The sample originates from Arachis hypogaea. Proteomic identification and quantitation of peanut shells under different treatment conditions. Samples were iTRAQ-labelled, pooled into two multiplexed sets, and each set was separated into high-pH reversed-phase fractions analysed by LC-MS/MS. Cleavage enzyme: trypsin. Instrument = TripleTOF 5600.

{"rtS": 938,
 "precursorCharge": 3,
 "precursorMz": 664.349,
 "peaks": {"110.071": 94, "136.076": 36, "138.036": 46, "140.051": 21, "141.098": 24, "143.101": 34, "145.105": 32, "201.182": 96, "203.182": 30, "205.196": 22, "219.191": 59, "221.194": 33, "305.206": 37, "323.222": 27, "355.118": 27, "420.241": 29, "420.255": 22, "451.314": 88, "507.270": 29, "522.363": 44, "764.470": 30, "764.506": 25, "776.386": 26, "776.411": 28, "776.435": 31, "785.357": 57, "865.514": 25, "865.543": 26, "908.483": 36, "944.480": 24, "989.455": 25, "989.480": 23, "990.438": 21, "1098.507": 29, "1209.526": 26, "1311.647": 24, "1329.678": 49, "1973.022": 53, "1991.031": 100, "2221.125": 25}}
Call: (itraq8)-SDYDFGHTLEAK(itraq8)
Confidence in the match: secure
Modified residues: an iTRAQ 8-plex tag on the N-terminus and an iTRAQ 8-plex tag on K12
Chemical formula: C75[13C]14H135N21[15N]2O28
Intensity explained: 37%
Observed mass: 1990.025 Da
Residues the ladder does not order: S1-D2, Y3-D4, F5-G6, L9-E10
Fragment ions: 1991.031: precursor; 110.071: imm(H); 451.314: y1; 785.357: b4; 522.363: y2; 136.076: imm(Y); 764.470: y4; 507.270: b2; 865.543: y5; 1209.526: b8-H2O; 989.455: b6